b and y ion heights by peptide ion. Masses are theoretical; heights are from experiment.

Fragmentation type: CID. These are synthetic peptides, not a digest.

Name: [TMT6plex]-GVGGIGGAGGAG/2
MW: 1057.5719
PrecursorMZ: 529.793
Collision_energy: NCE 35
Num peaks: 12
261.1194 29 y4
386.2601 29 b2
389.1779 29 y6
446.1994 86 y7
500.3030 14 b4
613.3871 100 b5
670.4086 43 b6
673.3264 14 y10
727.4300 14 b7
798.4671 86 b8
855.4886 43 b9
912.5101 57 b10

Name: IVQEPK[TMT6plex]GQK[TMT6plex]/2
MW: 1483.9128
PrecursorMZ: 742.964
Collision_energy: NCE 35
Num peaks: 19
341.2183 3 b3
376.2757 9 y1
459.8105 2 y4++
470.2609 3 b4
504.3343 5 y2
508.3369 100 y5++
555.3295 3 b8++
561.3558 9 y3
567.3137 2 b5
572.8582 18 y6++
636.8875 36 y7++
686.4216 26 y8++
918.6136 1 y4
924.5716 4 b6
981.5930 3 b7
1015.6664 30 y5
1109.6516 4 b8
1144.7090 7 y6
1272.7676 1 y7

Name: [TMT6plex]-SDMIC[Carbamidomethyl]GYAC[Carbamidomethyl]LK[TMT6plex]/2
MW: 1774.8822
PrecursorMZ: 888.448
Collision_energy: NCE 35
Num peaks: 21
317.2022 13 b1
376.2757 64 y1
432.2292 100 b2
489.3598 21 y2
563.2697 65 b3
649.3904 46 y3
672.8374 1 y9++
676.3537 53 b4
720.4276 53 y4
730.3509 8 y10++
836.3844 36 b5
893.4058 8 b6
940.5123 60 y6
1056.4691 48 b7
1100.5430 99 y7
1127.5062 30 b8
1213.6271 34 y8
1287.5370 21 b9
1344.6676 63 y9
1400.6210 23 b10
1459.6945 10 y10

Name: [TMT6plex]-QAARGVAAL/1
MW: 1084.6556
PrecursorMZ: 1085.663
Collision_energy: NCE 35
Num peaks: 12
358.2288 41 b1
429.2659 51 b2
430.2660 2 y5
500.3030 52 b3
586.3671 11 y6
656.4041 92 b4
657.4042 21 y7
713.4256 11 b5
728.4413 22 y8
812.4940 17 b6
883.5311 40 b7
954.5682 100 b8

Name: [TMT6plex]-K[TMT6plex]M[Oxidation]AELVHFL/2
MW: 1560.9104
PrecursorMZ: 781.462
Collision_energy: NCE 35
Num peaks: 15
279.1703 1 y2
416.2292 19 y3
467.7752 4 b4++
515.2977 3 y4
524.3173 12 b5++
573.8515 33 b6++
587.4281 2 b1
628.3817 28 y5
642.3809 100 b7++
715.9152 62 b8++
757.4243 1 y6
934.5432 7 b4
975.4968 1 y8
1047.6273 10 b5
1146.6957 41 b6

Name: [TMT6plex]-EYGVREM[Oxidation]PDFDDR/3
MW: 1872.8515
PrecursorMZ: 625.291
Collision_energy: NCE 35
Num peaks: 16
290.1459 24 y2
359.2128 2 b1
417.7372 2 b5++
482.2585 1 b6++
552.2413 6 y4
555.7762 2 b7++
579.2976 1 b3
598.7537 3 y9++
604.3026 100 b8++
661.8160 13 b9++
678.3660 2 b4
735.3503 1 b10++
758.3303 2 y12++
764.3210 3 y6
792.8637 78 b11++
850.3772 15 b12++

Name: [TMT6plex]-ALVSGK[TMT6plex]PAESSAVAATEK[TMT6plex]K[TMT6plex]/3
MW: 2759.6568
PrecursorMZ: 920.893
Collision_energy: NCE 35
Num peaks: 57
301.2073 15 b1
367.2704 16 y2++
376.2757 31 y1
414.2914 33 b2
431.7917 5 y3++
482.3156 7 y4++
507.8392 28 b6++
513.3598 28 b3
517.8342 11 y5++
553.3527 13 y6++
556.3656 5 b7++
591.8842 11 b8++
600.3918 18 b4
602.8869 15 y7++
638.4055 3 y8++
656.4055 30 b9++
657.4133 10 b5
681.9215 5 y9++
699.9215 15 b10++
725.4375 16 y10++
733.5336 43 y2
743.4375 34 b11++
778.9561 85 b12++
789.9588 10 y11++
825.4774 7 y12++
828.4902 100 b13++
862.5762 26 y3
864.0088 62 b14++
874.0037 66 y13++
899.5273 74 b15++
950.0512 5 b16++
963.6239 30 y4
1014.6712 44 b6
1034.6610 39 y5
1052.6327 10 y14++
1081.1434 30 y15++
1105.6981 48 y6
1111.7240 3 b7
1124.6594 48 y16++
1174.1936 30 y17++
1182.7611 3 b8
1193.2014 33 b18++
1204.7666 18 y7
1230.7357 44 y18++
1275.8037 11 y8
1311.8037 11 b9
1362.8357 10 y9
1398.8357 3 b10
1449.8677 15 y10
1485.8677 3 b11
1556.9048 3 b12
1578.9103 5 y11
1649.9474 3 y12
1655.9733 3 b13
1727.0104 3 b14
1747.0002 20 y13
1798.0475 3 b15

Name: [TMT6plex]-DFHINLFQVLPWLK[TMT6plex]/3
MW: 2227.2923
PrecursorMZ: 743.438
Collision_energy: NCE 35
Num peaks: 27
376.2757 8 y1
386.7496 6 y4++
428.7294 3 b5++
443.2916 2 y5++
485.2714 4 b6++
489.3598 6 y2
558.8056 4 b7++
622.8349 21 b8++
629.3245 3 b3
630.3893 3 y8++
672.3691 100 b9++
675.4391 4 y3
686.9313 3 y9++
728.9111 78 b10++
772.4919 77 y4
777.4375 2 b11++
856.4515 2 b5
870.4772 2 b12++
885.5759 11 y5
927.0192 9 b13++
969.5355 1 b6
984.6443 4 y6
1112.7029 1 y7
1116.6040 2 b7
1244.6625 2 b8
1343.7310 1 b9
1456.8149 3 b10

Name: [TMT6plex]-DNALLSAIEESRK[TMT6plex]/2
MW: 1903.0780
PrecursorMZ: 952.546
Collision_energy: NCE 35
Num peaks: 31
345.1971 11 b1
376.2757 27 y1
459.2401 14 b2
530.2772 20 b3
531.3113 5 y7++
532.3768 2 y2
574.8273 2 y8++
619.4089 37 y3
631.3693 4 y9++
643.3613 34 b4
687.9113 4 y10++
723.4299 7 y11++
748.4515 24 y4
756.4453 31 b5
764.9120 15 b12++
780.4514 100 y12++
843.4774 18 b6
877.4941 17 y5
914.5145 22 b7
990.5781 13 y6
1027.5985 15 b8
1061.6152 18 y7
1148.6472 36 y8
1156.6411 17 b9
1261.7313 26 y9
1285.6837 19 b10
1372.7157 2 b11
1374.8154 13 y10
1445.8525 7 y11
1528.8169 14 b12
1559.8954 13 y12

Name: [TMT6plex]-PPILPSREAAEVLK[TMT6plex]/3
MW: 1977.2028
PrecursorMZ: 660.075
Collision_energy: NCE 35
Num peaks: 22
376.2757 50 y1
489.3598 43 y2
495.8185 13 b7++
537.3598 13 b3
560.3398 20 b8++
588.4282 50 y3
595.8584 7 b9++
616.3640 3 y9++
631.3770 20 b10++
650.4438 57 b4
664.8904 7 y10++
695.8983 57 b11++
717.4708 20 y4
721.4324 13 y11++
745.4324 17 b12++
777.9745 10 y12++
788.5079 17 y5
801.9745 33 b13++
826.5009 100 y13++
834.5287 7 b6
859.5450 13 y6
988.5876 10 y7

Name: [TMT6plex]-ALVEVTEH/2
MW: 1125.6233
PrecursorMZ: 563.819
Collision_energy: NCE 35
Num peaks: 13
285.1194 7 y2
301.2073 3 b1
386.1670 17 y3
414.2914 5 b2
485.2354 13 y4
513.3598 16 b3
614.2780 3 y5
642.4024 43 b4
713.3464 4 y6
741.4708 43 b5
826.4305 2 y7
842.5185 37 b6
971.5611 100 b7

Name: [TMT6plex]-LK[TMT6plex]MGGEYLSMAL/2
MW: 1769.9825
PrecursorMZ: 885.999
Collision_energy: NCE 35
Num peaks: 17
343.2543 1 b1
537.8228 14 b6++
619.3544 25 b7++
675.8964 40 b8++
697.3589 3 y6
700.5121 3 b2
719.4124 49 b9++
784.9327 31 b10++
820.4512 100 b11++
826.4015 2 y7
831.5527 4 b3
945.5956 1 b5
1074.6382 4 b6
1237.7015 4 b7
1350.7855 4 b8
1428.7428 1 y11
1437.8176 2 b9

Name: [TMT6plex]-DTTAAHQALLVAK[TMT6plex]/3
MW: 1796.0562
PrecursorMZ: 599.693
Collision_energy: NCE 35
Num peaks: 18
376.2757 33 y1
446.2448 3 b2
447.3128 79 y2
486.3262 1 y7++
513.2643 6 b8++
547.2925 73 b3
554.8557 1 y8++
618.3297 6 b4
626.3484 100 b10++
659.4653 46 y4
675.8826 63 b11++
676.4166 49 y11++
689.3668 10 b5
711.4011 31 b12++
772.5494 19 y5
826.4257 7 b6
843.5865 13 y6
971.6451 3 y7